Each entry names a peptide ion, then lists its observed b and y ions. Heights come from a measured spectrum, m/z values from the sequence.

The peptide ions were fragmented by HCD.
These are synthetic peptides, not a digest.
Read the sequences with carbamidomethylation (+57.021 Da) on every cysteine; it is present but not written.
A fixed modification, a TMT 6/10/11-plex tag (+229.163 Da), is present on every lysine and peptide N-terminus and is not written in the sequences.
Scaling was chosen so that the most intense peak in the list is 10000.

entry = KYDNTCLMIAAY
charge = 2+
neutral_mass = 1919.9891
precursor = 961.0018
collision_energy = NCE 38
#Mass	RA	annotation
182.081	600	y1
253.118	300	y2
587.428	400	b1
620.823	10000	b6²⁺
677.365	7500	b7²⁺
742.886	3401	b8²⁺
799.428	400	b9²⁺
834.946	100	b10²⁺
865.518	500	b3
979.561	200	b4
1080.609	200	b5
1240.640	400	b6
1353.724	300	b7
1484.764	200	b8

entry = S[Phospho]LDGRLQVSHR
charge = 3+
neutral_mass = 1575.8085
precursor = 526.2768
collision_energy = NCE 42
#Mass	RA	annotation
175.119	6201	y1
312.178	600	y2
370.214	200	y6²⁺
397.169	500	b1
399.210	1500	y3
419.705	300	b5²⁺
448.265	100	y7²⁺
476.775	10000	y8²⁺
498.278	1600	y4
534.289	400	y9²⁺
540.276	200	b7²⁺
589.810	100	b8²⁺
590.831	300	y10²⁺
625.280	500	b3
626.337	1400	y5
739.421	1100	y6

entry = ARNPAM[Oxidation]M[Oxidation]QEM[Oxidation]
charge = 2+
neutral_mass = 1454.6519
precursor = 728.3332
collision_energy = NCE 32
#Mass	RA	annotation
295.096	1160	y2
301.207	1305	b1
370.224	870	b5²⁺
423.154	1014	y3
443.742	1160	b6²⁺
457.308	2319	b2
570.190	1160	y4
571.351	4927	b3
581.289	3333	b8²⁺
645.810	10000	b9²⁺
739.441	3767	b5
885.315	1449	y7
886.477	2463	b6
1161.571	580	b8